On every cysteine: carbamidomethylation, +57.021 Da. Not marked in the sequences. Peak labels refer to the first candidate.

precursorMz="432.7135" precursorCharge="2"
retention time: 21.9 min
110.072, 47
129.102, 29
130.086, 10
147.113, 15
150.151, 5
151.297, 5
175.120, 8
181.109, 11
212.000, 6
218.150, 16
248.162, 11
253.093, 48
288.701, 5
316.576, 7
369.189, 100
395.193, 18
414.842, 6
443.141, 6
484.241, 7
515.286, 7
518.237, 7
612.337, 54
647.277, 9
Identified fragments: y1 +K at 147.113; y2 +A at 218.150; y5 +PAE at 515.286; y6 +P at 612.337; b2 +HD at 253.093; b5 +PPA at 518.237; b6 +E at 647.277; y1-H2O at 129.102; y1-NH3 at 130.086; int PPAE at 395.193; imm H at 110.072
Interpretation: HDPPAEAK
Match confidence: confident, 99%
Calculated mass: 863.4137 Da
Precursor error: -1.5 ppm
Cleavages seen: 5 of 7
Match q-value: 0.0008
Observed mass: 863.412 Da
Order taken from the database: H1-D2, P4-A5

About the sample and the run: Proteolysis: trypsin. Acquisition: HCD on Q Exactive.